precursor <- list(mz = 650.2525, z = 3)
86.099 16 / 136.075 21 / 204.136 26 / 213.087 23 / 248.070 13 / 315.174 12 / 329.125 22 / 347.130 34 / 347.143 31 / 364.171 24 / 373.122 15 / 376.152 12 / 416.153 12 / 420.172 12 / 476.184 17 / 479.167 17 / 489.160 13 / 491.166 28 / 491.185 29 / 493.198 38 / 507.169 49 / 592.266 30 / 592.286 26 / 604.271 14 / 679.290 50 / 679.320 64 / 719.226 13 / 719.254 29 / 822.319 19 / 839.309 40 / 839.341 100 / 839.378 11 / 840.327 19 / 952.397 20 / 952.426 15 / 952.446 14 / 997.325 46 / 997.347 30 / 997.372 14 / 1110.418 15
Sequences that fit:
* C[Carbamidomethyl]SVC[Carbamidomethyl]PDYDLC[Carbamidomethyl]SVC[Carbamidomethyl]EGK - 99%
Modifications: carbamidomethylation on C1, carbamidomethylation on C4, carbamidomethylation on C10 and carbamidomethylation on C13
Molecular formula: C77H121N21O30S4
Calculated mass: 1947.7471 Da
Mass error: -5.9 ppm
Explained intensity: 55%
Bonds covered: 9 of 15
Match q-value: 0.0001
From protein: Sequestosome-1 (SQSTM1, Q13501)
Protein positions: 142-157
Species: Homo sapiens
Measured neutral mass: 1947.736 Da
Stretches of unproven order: C1-S2, P5-D6, Y7-D8, V12-E14, G15-K16
Explained peaks: 86.099 imm(L/I) | 136.075 imm(Y) | 204.136 y2 | 213.087 int PD | 248.070 b2 | 329.125 b3-H2O | 347.143 b3 | 373.122 int C[Carbamidomethyl]PD | 376.152 int PDY | 420.172 y7 2+ | 476.184 y4-NH3 | 489.160 b4-H2O | 507.169 b4 | 592.266 y5 | 679.320 y6 | 719.254 b6 | 822.319 y7-NH3 | 839.341 y7 | 952.426 y8 | 997.347 b8 | 1110.418 b9

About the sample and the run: The sample was sourced from Homo sapiens. The protein sample was treated with trypsin for digestion. The data come from TripleTOF 5600.